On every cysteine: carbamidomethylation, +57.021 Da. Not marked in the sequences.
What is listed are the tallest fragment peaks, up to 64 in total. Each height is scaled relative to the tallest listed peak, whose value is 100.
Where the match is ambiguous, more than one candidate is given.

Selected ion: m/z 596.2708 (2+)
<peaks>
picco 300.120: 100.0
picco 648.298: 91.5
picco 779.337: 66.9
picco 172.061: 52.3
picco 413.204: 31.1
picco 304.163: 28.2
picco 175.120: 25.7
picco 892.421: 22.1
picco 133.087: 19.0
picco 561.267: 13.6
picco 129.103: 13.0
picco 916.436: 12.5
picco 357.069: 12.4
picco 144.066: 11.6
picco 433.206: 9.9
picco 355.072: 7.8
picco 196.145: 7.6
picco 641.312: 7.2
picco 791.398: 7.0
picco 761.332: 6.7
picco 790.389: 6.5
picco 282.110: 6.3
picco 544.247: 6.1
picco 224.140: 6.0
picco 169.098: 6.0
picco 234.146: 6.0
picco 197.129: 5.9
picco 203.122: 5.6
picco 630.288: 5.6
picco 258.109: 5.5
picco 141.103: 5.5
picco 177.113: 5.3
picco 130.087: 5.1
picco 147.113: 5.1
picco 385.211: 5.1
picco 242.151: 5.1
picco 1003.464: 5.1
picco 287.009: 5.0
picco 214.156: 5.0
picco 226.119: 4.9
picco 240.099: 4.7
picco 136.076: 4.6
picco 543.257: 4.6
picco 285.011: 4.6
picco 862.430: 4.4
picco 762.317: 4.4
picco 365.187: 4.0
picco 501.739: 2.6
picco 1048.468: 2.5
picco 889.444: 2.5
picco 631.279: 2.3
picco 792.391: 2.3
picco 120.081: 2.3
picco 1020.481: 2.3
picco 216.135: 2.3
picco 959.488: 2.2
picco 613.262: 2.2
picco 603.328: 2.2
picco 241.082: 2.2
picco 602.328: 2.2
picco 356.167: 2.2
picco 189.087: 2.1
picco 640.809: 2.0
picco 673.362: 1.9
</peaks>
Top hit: (ac)-EQLMSQEER
Estimated confidence: 99%
Elemental formula: C47H78N14O20S
Intensity explained: 72%
Residues the ladder does not order: none
Fragment ions:
m/z 175.120: y1 +R
m/z 304.163: y2 +E
m/z 433.206: y3 +E
m/z 561.267: y4 +Q
m/z 648.298: y5 +S
m/z 779.337: y6 +M
m/z 892.421: y7 +L
m/z 1020.481: y8 +Q
m/z 172.061: b1 +(ac)-E
m/z 300.120: b2 +Q
m/z 413.204: b3 +L
m/z 544.247: b4 +M
m/z 631.279: b5 +S
m/z 543.257: y4-18
m/z 630.288: y5-18
m/z 761.332: y6-18
m/z 762.317: y6-17
m/z 1003.464: y8-17
m/z 501.739: y8-18^2
m/z 282.110: b2-18
m/z 613.262: b5-18
m/z 144.066: a1
m/z 385.211: a3
m/z 214.156: int QL-28
m/z 240.099: int QE-18
m/z 242.151: int QL
m/z 258.109: int QE

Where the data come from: The origin of the sample is Homo sapiens. The sample was digested using trypsin. Fragmentation was carried out by HCD.